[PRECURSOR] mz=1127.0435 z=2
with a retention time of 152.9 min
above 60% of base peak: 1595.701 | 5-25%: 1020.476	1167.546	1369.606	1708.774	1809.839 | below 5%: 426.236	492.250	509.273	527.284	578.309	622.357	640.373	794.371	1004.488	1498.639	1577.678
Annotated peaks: 578.309 -> y4 | 794.371 -> y6 | 1020.476 -> y8 | 1167.546 -> y9 | 1369.606 -> y11 | 1498.639 -> y12 | 1595.701 -> y13 | 1708.774 -> y14 | 1809.839 -> y15 | 1577.678 -> y13-H2O | 426.236 -> b5-H2O | 527.284 -> b6-H2O | 640.373 -> b7-H2O
Proposed peptide: GTATLTIPESDFPESEQQFR
Match confidence: 0.90
Modifications: none
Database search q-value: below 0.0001
Protein: SAG-related sequence SRS40D (TGRH88_044420, A0A7J6K1T8)
Protein positions: 295-314
Organism: Toxoplasma gondii
Observed mass: 2252.072 Da

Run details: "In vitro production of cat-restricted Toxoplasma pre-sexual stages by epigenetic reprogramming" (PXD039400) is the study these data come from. The study covers Homo sapiens and Toxoplasma gondii RH. Recorded for this sample: strain: RH AP2XII-1 mAID / AP2XI-2 mAID; material: infected human foreskin fibroblast cells; genotype: AP2XII-1 and AP2XI-2 conditional double knockdown (auxin-inducible degron); treatment: indole-3-acetic acid (AP2 depletion); time: 48 h; medium: DMEM with 10% fetal bovine serum. Peptides were produced with trypsin as the protease. The instrument was Q Exactive HF.